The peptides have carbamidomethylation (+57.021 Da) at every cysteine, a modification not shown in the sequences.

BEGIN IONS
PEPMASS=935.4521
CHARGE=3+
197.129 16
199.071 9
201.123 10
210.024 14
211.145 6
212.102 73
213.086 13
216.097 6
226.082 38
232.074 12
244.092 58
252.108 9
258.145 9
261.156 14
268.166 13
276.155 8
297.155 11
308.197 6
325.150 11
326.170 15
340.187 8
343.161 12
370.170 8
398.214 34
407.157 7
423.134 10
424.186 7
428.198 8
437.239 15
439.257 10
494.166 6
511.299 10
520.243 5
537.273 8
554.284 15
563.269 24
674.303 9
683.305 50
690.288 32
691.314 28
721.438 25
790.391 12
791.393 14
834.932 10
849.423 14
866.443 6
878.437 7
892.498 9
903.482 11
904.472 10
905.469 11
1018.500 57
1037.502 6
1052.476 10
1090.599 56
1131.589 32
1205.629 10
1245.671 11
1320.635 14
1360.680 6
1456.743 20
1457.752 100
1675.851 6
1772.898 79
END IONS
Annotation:
| m/z | ion |
|---|---|
| 261.156 | y(2)+ |
| 398.214 | y(3)+ |
| 511.299 | y(4)+ |
| 721.438 | y(6)+ |
| 892.498 | y(8)+ |
| 1090.599 | y(10)+ |
| 1205.629 | y(11)+ |
| 1675.851 | y(15)+ |
| 1772.898 | y(16)+ |
| 244.092 | b(2)+ |
| 343.161 | b(3)+ |
| 878.437 | y(16)-NH3++ |
| 226.082 | b(2)-H2O+ |
| 325.150 | b(3)-H2O+ |
| 216.097 | a(2)+ |
| 268.166 | int(PVA) |
| 308.197 | int(PPL) |
| 340.187 | int(PLE) |
| 370.170 | int(PTGN) |
| 423.134 | int(CFD) |
| 428.198 | int(PVAC) |
| 437.239 | int(PPLE) |
| 494.166 | int(ACFD) |
| 683.305 | int(PPLEMD) |
| 690.288 | int(PVACFD) |
Top hit: ENVPVACFDPPLEMDPTGNPIIHNK (90%)
Mods: only the fixed ones
Chemical formula: C123H190N32O39S2
Calculated monoisotopic mass: 2803.3309 Da
Precursor mass error: +1.3 ppm
Intensity explained: 44%
Cleavages seen: 11 of 24
Protein: Testis expressed gene 21 (Tex21, Q9R0U9)
Species: Mus musculus

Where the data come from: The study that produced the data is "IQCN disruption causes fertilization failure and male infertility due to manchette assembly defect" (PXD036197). The biological material was derived from Mus musculus. Protease used: trypsin. The experiment used Q Exactive HF as its mass spectrometer. Note that fragments of known charge are reported as if singly charged.